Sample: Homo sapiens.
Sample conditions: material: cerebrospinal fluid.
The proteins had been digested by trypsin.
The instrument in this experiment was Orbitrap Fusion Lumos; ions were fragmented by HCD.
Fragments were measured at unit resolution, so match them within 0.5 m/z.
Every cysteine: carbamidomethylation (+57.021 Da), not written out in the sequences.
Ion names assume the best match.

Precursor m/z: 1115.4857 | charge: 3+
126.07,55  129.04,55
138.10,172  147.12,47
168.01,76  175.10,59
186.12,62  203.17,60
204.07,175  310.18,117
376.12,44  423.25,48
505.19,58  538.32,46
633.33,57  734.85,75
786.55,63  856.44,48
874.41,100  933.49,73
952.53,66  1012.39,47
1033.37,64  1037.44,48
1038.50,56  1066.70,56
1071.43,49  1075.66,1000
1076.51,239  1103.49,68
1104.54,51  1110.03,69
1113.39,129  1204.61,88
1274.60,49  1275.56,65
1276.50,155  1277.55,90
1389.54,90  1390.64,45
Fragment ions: 175.10 [y1+] | 933.49 [y8+] | 1103.49 [y10+] | 1204.61 [y11+] | 1275.56 [y12+] | 1113.39 [b18-NH3++] | 203.17 [a2+] | 1276.50 [y22-NH3++ or y22-H2O++] | 1104.54 [y10+ 13C]
Call: MVQEQCCHSQLEELHCATGISLANEQ[+0.9840]DR, probability 50%; or MVQEQCCHSQLEELHCATGISLAN[+0.9840]EQDR, probability 30%; or something else, probability 20%
Measured neutral mass: 3343.435 Da